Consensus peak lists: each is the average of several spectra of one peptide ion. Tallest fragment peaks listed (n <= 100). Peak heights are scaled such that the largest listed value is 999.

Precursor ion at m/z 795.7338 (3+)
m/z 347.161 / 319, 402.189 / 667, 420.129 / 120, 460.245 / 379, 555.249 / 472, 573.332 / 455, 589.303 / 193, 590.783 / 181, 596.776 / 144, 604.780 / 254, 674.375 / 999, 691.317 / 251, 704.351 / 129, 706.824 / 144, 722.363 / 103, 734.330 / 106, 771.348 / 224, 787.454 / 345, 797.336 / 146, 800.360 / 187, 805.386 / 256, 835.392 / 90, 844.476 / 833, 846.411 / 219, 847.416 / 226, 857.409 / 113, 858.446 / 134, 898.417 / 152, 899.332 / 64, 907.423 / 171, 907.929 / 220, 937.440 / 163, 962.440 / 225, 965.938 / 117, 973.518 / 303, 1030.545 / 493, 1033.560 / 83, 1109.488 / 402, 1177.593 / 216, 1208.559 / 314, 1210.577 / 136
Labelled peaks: {"y3": 347.161, "y4": 460.245, "y5": 573.332, "y6": 674.375, "y7": 787.454, "y8": 844.476, "y9": 973.518, "y10": 1030.545, "y11": 1177.593, "y11(2+)": 589.303, "b8": 937.440, "b10": 1109.488, "b10(2+)": 555.249, "b11": 1208.559, "b11(2+)": 604.780, "b13(2+)": 706.824, "b14(2+)": 771.348, "b7-NH3": 805.386, "b17-NH3(2+)": 898.417}
Possible identities:
#1 VLVNHQMDGDVFGEGLTLLGDR (confidence 99%)
Modified residues: none | Chemical formula: C103H165N29O34S | Monoisotopic mass: 2384.1794 Da | Share of listed intensity explained: 64% | Bond coverage: 11 of 21 | Residues the ladder does not order: V1-D8, G9-D10, G20-R22

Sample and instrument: The sample was taken from Zea mays. Fragmentation type: CID.